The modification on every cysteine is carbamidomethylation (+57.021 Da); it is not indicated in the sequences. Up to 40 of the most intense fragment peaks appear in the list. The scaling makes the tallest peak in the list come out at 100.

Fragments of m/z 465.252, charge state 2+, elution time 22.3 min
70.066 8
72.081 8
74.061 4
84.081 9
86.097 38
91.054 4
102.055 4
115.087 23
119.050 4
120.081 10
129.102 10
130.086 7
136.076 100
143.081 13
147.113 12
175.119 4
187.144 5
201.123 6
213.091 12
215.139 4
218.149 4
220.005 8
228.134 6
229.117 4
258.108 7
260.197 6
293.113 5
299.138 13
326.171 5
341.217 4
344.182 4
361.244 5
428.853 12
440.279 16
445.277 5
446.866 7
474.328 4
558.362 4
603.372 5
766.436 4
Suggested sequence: YYELTIK (99%)
PTMs: none | Calculated monoisotopic mass: 928.4906 Da | Cleavages seen: 6 of 6 | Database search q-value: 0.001 | Protein's organism: Saccharomyces cerevisiae | Order not shown by the fragments: none
Ions assigned: 74.061 = imm. T | 84.081 = imm. K-NH3 | 86.097 = imm. L/I | 102.055 = imm. E | 129.102 = y1-H2O | 130.086 = y1-NH3 | 136.076 = imm. Y | 147.113 = y1 | 187.144 = int(LT-CO) | 215.139 = int(LT) | 260.197 = y2 | 293.113 = int(YE) | 299.138 = a2 | 326.171 = int(ELT-H2O) | 344.182 = int(ELT) | 361.244 = y3 | 474.328 = y4 | 603.372 = y5 | 766.436 = y6

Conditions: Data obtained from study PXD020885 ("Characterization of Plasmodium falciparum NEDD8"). Sample origin: Saccharomyces cerevisiae. Sample details: strain: BY4741; material: anti-HA immunoprecipitate of cell lysate; genotype: rub1 deletion expressing HA-tagged yeast Rub1; treatment: anti-HA immunoprecipitation; medium: YPD; extract: in-gel tryptic digest. Proteins were digested with trypsin. Spectra were recorded on Q Exactive HF using HCD fragmentation.